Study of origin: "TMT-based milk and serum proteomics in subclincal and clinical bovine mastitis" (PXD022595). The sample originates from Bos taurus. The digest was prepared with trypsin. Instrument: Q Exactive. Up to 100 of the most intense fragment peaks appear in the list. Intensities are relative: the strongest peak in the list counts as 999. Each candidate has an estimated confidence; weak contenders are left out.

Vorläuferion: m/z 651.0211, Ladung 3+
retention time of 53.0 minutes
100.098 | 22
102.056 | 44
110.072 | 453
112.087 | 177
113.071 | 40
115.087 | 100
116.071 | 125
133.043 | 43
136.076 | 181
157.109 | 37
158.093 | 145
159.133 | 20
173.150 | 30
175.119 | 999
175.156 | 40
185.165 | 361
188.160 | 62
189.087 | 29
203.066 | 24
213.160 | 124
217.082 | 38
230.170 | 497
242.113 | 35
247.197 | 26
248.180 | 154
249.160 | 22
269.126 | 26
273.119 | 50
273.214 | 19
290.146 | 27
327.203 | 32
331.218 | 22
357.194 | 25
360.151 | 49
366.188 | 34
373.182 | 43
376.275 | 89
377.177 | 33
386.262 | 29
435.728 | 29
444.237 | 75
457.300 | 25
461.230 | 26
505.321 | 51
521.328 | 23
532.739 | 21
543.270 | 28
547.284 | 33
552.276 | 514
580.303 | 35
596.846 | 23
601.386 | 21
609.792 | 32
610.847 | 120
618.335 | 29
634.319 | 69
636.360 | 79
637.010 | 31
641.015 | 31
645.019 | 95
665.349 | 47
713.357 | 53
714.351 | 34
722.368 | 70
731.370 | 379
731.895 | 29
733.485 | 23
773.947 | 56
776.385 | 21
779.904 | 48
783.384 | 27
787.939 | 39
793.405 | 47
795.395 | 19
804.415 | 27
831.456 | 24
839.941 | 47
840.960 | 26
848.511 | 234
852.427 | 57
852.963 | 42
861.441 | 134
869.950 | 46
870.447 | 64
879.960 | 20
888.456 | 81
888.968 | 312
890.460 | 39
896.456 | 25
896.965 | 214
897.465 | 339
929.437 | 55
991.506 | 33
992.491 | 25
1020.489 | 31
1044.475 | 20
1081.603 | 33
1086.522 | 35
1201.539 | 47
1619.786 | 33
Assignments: 175.12 -> y1; 290.15 -> y2; 377.18 -> y3; 547.28 -> y5; 634.32 -> y6; 731.37 -> y7; 366.19 -> y7^2; 444.24 -> y8^2; 552.28 -> y10^2; 609.79 -> y11^2; 869.95 -> y13^2; 580.30 -> y13^3; 213.16 -> b2; 733.49 -> b4; 848.51 -> b5; 610.85 -> b8^2; 787.94 -> b12^2; 831.46 -> b13^2; 888.97 -> b14^2; 157.11 -> y1-H2O; 158.09 -> y1-NH3; 273.12 -> y2-NH3; 360.15 -> y3-NH3; 713.36 -> y7-H2O; 714.35 -> y7-NH3; 870.45 -> y8-NH3; 435.73 -> y8-NH3^2; 1086.52 -> y10-NH3; 543.27 -> y10-H2O^2; 1201.54 -> y11-NH3; 779.90 -> y12-NH3^2; 861.44 -> y13-NH3^2; 879.96 -> b14-H2O^2; 185.17 -> a2; 645.02 -> prec-H2O^3; 189.09 -> internal SE-CO; 203.07 -> internal DS; 217.08 -> internal SE; 242.11 -> internal PSG; 373.18 -> internal SER; 521.33 -> internal YK(tmt); 636.36 -> internal YK(tmt)D; 102.06 -> imm E; 112.09 -> imm R-NH3; 136.08 -> imm Y; 230.17 -> tag ion
Sequence: VIYK(tmt)DSERPSGISDR - 0.99
Mods: a TMT 6/10/11-plex tag on K4
Matched intensity: 64%
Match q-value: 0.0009
Organism: Bos taurus
Precursor neutral mass: 1950.041 Da
Stretches of unproven order: V1-I2, Y3-K4, S6-E7, G11-I12